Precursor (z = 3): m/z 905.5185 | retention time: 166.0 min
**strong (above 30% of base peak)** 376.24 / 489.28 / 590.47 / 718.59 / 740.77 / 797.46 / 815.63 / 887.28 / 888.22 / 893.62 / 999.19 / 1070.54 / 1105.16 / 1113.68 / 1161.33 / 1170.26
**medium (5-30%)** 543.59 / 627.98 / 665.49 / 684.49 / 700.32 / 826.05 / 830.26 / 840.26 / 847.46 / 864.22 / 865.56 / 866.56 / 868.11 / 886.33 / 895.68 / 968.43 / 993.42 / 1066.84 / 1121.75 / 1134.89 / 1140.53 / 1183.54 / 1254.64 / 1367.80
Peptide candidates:
- AALSSQQQQQLALLLQQFQTLK(tmt)	confident
Elemental formula: C118[13C]4H205N32[15N]O36; Theoretical neutral mass: 2713.5330 Da; Error: +0.3 ppm; Bonds covered: 12 of 21; From protein: GRB10-interacting GYF protein 2 (GIGYF2, Q6Y7W6); Residues: 646-667; Protein's organism: Homo sapiens; Neutral mass: 2713.534 Da; Order not fixed by the main ion series: A1-Q9
Explained peaks: 1161.33 b21-H2O++ | 999.19 b18++ | 1113.68 b20++ | 376.24 y1 | 887.28 y13++ | 718.59 y4 | 740.77 b14++ | 797.46 b15++ | 1070.54 b10 | 1170.26 b21++ | 489.28 y2 | 590.47 y3 | 1183.54 b11 | 865.56 y5 | 1254.64 b12 | 847.46 y5-H2O | 627.98 b12++ | 1121.75 y7 | 1367.80 b13 | 866.56 y5 13C | 684.49 b13++

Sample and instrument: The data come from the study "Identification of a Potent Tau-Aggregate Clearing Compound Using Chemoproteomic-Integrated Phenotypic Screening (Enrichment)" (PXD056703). The analysed material came from Homo sapiens. Enzyme used for proteolysis: trypsin. The spectra come from Orbitrap Fusion Lumos, and fragmentation was by CID. MS2 resolution: low (0.5 m/z tolerance).